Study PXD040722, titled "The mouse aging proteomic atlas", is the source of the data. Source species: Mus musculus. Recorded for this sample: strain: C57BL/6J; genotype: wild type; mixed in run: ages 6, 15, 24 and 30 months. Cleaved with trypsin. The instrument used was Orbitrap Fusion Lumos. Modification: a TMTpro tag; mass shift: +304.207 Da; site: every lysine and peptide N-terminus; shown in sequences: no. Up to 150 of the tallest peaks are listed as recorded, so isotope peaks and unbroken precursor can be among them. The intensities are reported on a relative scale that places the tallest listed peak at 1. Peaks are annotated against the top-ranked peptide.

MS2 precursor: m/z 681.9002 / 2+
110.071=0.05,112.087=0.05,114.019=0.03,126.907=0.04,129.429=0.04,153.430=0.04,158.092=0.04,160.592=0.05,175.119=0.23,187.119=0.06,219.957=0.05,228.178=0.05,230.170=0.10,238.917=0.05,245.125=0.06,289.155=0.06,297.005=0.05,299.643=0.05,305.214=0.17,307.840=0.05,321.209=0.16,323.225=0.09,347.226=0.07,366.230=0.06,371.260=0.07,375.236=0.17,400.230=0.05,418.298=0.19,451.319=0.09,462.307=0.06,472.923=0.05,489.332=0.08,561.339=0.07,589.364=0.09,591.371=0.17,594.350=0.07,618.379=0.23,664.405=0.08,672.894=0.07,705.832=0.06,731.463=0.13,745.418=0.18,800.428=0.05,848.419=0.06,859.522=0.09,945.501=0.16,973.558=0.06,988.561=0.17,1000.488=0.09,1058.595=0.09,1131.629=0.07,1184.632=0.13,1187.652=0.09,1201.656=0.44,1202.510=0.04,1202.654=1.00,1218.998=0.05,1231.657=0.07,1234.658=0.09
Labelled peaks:
- immonium R-17, 112.087
- y(1)-17, 158.092
- y(1), 175.119
- y(2)-17, 245.125
- tag ion, 305.214
- y(3), 375.236
- b(1), 418.298
- b(2), 489.332
- b(3), 618.379
- precursor-18^2, 672.894
- b(4), 731.463
- y(6), 745.418
- b(5), 859.522
- y(8), 945.501
- b(6), 988.561
Top candidate: LAELQELSR
Match probability: 0.99
Lower-ranked matches: nothing close
Chemical formula: C53[13C]7H104N14[15N]2O19
Source protein: Syntaxin-11 (Stx11, Q9D3G5)
Measured neutral mass: 1361.786 Da